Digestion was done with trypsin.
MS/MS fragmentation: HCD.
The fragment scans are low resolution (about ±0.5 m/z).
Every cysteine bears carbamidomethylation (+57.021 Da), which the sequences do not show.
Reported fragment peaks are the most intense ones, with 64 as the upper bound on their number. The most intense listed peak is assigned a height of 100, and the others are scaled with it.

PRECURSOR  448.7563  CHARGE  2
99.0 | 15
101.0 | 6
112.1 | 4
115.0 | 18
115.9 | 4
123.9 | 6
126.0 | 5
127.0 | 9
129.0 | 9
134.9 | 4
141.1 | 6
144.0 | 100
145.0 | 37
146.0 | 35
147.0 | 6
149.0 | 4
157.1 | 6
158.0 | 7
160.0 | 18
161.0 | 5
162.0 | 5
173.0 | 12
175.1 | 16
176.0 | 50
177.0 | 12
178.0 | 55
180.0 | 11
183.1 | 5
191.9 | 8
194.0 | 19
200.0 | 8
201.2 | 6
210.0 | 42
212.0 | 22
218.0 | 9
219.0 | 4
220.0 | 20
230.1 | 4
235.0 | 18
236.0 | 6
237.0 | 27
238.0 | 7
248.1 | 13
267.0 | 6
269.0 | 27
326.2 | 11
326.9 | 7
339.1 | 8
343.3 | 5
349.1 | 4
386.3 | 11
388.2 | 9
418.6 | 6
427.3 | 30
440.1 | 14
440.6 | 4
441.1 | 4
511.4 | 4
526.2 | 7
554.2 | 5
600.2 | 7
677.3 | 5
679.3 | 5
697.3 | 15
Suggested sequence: (carb)-RPSGIPAR
Match probability: 35%
Runners-up: other - 65%
Labelled peaks:
157.1,y1-H2O
158.0,y1-NH3
175.1,y1
200.0,b1
326.2,y3-NH3 or b6^2
343.3,y3
554.2,b5
697.3,y7